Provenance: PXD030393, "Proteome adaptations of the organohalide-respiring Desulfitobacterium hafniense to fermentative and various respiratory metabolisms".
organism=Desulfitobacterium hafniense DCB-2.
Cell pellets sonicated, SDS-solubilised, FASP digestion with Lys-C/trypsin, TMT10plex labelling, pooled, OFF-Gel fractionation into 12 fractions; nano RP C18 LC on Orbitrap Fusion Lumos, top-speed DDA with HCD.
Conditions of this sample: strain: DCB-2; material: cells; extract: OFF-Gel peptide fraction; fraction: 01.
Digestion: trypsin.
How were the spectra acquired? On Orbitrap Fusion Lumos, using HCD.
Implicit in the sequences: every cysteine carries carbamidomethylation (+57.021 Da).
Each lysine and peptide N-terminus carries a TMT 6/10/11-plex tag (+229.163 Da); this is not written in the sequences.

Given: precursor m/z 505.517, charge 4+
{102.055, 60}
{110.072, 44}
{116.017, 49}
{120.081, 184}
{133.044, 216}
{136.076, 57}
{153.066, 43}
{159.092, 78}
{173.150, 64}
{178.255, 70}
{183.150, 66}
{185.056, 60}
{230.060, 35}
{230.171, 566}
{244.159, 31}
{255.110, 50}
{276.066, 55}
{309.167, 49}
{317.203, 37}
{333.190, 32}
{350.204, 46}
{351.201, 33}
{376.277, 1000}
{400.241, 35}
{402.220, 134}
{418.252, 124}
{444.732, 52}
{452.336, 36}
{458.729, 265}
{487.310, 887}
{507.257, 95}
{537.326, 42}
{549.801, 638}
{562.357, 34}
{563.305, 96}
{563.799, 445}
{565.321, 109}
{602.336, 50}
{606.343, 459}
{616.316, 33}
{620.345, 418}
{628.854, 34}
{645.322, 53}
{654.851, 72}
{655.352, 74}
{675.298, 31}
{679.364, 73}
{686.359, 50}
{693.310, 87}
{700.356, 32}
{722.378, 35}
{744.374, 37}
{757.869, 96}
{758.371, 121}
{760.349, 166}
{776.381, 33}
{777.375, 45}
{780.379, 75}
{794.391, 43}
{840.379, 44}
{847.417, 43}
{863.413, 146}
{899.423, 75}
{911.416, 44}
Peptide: GDGWDRPILCDEK, firm
Theoretical neutral mass: 2018.0297 Da
Share of listed intensity explained: 59%
Backbone bonds with an ion: 10 of 12
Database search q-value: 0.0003
Protein match: Aldehyde oxidase and xanthine dehydrogenase molybdopterin binding (Dhaf_3146, B8G1B6)
Organism: Desulfitobacterium hafniense
Order not shown by the fragments: G1-D2, G3-W4
Peak annotations: 102.055 [E immonium], 133.044 [C(cam) immonium], 159.092 [W immonium], 230.171 [cleaved tag], 244.159 [y2-H2O++], 276.066 [int CD], 376.277 [y1], 402.220 [b2], 458.729 [b6++], 487.310 [y2-H2O], 507.257 [b7++], 563.799 [b8++], 602.336 [y3-H2O], 620.345 [y3], 645.322 [b4], 700.356 [b10++], 757.869 [b11++], 758.371 [b11++ iso1], 760.349 [b5], 780.379 [y4], 899.423 [b6-NH3]